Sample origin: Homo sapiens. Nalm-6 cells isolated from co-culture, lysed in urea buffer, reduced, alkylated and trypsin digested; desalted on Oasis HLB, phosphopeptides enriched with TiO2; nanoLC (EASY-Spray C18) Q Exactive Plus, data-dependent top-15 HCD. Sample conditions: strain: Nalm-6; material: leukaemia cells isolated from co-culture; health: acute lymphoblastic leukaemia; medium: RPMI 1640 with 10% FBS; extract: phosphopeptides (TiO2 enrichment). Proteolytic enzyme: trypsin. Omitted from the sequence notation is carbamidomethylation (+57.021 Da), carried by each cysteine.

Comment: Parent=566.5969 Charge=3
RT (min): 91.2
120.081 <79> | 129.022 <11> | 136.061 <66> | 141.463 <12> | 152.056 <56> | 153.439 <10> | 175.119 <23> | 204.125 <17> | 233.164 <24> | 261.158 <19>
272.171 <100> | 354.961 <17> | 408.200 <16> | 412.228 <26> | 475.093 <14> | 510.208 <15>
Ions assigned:
- y2, 272.171
- immonium F, 120.081
- y4-98, 412.228
- a2, 233.164
- y1, 175.119
- b2, 261.158
- y4, 510.208
Top candidate: IFLGADAEEEIGT(ph)PR
Conf.: strong
Elemental formula: C71H113N18O28P
Share of listed intensity explained: 57%
Protein match: Retinoblastoma-like protein 1 (RBL1, P28749)
Organism: Homo sapiens
Order not fixed by the main ion series: I1-F2, L3-I11, G12-T13